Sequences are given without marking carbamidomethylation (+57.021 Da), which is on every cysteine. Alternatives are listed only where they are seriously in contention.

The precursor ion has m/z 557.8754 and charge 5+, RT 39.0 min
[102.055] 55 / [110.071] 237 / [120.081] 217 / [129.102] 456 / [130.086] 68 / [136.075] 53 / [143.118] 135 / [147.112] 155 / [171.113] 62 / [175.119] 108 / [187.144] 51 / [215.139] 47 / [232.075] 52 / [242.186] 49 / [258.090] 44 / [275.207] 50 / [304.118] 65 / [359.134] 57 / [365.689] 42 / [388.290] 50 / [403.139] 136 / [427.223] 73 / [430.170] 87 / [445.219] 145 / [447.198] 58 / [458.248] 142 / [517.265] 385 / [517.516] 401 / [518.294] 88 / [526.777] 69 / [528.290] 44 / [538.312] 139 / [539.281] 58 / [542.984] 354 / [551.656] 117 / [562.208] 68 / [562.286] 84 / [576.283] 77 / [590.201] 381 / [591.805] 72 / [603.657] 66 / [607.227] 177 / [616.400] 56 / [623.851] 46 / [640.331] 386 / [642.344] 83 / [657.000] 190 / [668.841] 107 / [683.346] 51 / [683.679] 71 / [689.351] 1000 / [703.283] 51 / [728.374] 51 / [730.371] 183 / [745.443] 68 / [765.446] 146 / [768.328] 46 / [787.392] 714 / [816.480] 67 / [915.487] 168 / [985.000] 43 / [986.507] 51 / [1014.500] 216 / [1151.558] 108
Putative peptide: ACGNFGIPCELRVTSAHKGPDETLR, 0.99
Modifications: only the fixed ones
Molecular formula: C117H189N37O38S2
Calculated mass: 2784.3436 Da
Precursor mass error: -1.1 ppm
Backbone bonds with an ion: 12 of 24
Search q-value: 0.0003
Taxon: Homo sapiens
Explained peaks: {"175.12": "y1", "518.29": "y4", "730.37": "y6", "365.69": "y6^2", "787.39": "y7", "915.49": "y8", "458.25": "y8^2", "526.78": "y9^2", "603.66": "y16^3", "985.00": "y17^2", "657.00": "y17^3", "689.35": "y18^3", "232.08": "b2", "403.14": "b4", "607.23": "b6", "590.20": "b6-17", "703.28": "b7-17", "143.12": "internal GI-28", "171.11": "internal GI", "187.14": "internal TL-28", "215.14": "internal TL", "258.09": "internal PC", "102.06": "imm(E)", "110.07": "imm(H)", "120.08": "imm(F)"}

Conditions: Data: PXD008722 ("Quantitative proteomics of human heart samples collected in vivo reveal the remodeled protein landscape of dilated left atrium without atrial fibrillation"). Biological source: Homo sapiens. Sample details: material: right atrium biopsy; clinical group: mitral valve regurgitation; fraction: 12. The proteins underwent trypsin digestion. Peptides were fragmented with HCD and the spectra were recorded on Q Exactive.